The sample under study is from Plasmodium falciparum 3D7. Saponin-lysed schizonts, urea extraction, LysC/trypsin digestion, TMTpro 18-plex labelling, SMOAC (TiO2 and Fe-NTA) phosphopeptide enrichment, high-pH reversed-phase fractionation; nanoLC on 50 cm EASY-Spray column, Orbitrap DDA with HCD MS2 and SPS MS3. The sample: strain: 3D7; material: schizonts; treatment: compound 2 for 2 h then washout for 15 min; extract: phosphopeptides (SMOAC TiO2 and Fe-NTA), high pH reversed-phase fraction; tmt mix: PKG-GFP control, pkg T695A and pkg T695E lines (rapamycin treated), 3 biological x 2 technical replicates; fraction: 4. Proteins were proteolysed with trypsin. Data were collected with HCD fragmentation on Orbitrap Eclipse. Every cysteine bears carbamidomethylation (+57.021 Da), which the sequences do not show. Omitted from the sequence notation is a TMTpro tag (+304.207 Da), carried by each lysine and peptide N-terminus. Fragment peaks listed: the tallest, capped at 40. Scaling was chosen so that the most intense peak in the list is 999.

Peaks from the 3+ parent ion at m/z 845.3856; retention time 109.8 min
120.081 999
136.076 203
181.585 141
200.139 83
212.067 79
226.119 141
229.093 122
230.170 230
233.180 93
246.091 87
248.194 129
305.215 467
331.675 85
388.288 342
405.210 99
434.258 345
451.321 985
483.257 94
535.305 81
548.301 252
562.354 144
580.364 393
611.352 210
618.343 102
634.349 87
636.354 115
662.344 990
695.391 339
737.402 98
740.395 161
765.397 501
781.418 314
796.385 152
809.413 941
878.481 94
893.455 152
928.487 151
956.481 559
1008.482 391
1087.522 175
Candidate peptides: {"ENNFFMNNLDS[Phospho]EDEK": "99%"}
Mods: phosphorylation on S11; Formula: C93[13C]14H163N22[15N]4O40PS; Precursor error: +0.8 ppm; Bond coverage: 9 of 14
Fragment matches:
120.081 immonium F
229.093 NN internal
246.091 MN internal
305.215 cleaved tag
434.258 b1+
451.321 y1+
548.301 b2+
562.354 y2-H2O+
580.364 y2+
634.349 a3+
662.344 b3+
695.391 y3+
781.418 a4+
809.413 b4+
893.455 y5-H3PO4+
928.487 a5+
956.481 b5+
1008.482 y6-H3PO4+
1087.522 b6+